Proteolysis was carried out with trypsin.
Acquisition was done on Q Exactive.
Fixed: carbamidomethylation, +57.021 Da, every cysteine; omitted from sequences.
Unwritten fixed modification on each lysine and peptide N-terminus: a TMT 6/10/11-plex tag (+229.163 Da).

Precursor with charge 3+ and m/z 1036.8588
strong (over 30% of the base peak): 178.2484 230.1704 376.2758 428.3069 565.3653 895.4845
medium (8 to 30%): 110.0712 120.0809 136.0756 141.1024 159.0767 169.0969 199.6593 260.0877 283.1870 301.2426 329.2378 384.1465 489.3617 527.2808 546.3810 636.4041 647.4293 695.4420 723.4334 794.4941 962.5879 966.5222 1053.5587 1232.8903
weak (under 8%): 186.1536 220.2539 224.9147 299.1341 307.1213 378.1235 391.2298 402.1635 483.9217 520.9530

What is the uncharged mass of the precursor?
That works out to 3107.555 Da: (m/z − 1.00728) × 3.

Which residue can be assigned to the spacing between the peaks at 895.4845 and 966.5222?
The difference is 71.0377, which corresponds to alanine (A), residue mass 71.0371.

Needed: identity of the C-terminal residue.
The residue is lysine (K).

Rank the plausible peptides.
  VVHASGDASYSAGDSGDAAAQPAFTGIK (confidence 0.99)

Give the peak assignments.
imm H (110.0712); imm F (120.0809); imm Y (136.0756); int(PA-CO) (141.1024); int(AS) (159.0767); int(PA) (169.0969); whole tag (230.1704); int(SGD) (260.0877); b3 2+ (283.1870); a1 (301.2426); b1 (329.2378); y1 (376.2758); b2 (428.3069); y2 (489.3617); b9 2+ (527.2808); y3 (546.3810); b3 (565.3653); b4 (636.4041); y4 (647.4293); a5 (695.4420); b5 (723.4334); y5 (794.4941); b7 (895.4845); y7 (962.5879); b8 (966.5222); b9 (1053.5587)

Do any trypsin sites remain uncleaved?
There are none.

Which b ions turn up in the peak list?
b1, b2, b3, b4, b5, b7, b8 and b9.